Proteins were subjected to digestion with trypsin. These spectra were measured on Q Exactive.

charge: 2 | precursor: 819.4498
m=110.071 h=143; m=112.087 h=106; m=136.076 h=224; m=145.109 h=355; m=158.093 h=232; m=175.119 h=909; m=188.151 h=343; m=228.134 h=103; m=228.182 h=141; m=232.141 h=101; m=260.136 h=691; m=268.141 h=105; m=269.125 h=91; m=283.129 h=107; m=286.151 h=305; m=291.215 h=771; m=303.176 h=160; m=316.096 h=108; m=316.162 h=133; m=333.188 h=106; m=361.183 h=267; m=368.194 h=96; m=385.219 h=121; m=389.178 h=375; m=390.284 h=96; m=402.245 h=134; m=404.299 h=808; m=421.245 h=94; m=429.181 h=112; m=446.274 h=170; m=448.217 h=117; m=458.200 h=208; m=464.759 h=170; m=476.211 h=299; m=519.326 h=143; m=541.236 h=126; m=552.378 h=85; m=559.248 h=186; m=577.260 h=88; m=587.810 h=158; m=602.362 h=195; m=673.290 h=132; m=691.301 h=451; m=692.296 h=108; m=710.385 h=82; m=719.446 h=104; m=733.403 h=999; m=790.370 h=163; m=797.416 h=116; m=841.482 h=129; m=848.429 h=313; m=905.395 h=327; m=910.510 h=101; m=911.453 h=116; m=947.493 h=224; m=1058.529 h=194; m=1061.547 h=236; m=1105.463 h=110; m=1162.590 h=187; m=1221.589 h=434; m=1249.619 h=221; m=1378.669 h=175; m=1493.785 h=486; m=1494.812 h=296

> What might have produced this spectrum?
(+144.10)-K(+144.10)YFNSYTLTGR
Est. probability: 0.99

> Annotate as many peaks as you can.
y1 = 175.119, y10 = 1221.589, tag ion = 145.109, y1-NH3 = 158.093, Imm-Y = 136.076, y9 = 1058.529, y4 = 446.274, b5++ = 464.759, b7-H2O++ = 587.810, y3-NH3 = 316.162, b4 = 841.482, y7 = 797.416, y8 = 911.453, Imm-R-NH3 = 112.087, y3 = 333.188, b5-H2O = 910.510, y2 = 232.141, a2 = 552.378, y6 = 710.385

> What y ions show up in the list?
y1, y2, y3, y4, y6, y7, y8, y9 and y10.

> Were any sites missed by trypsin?
The count is 1, after K1.

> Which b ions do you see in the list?
b4 and b5.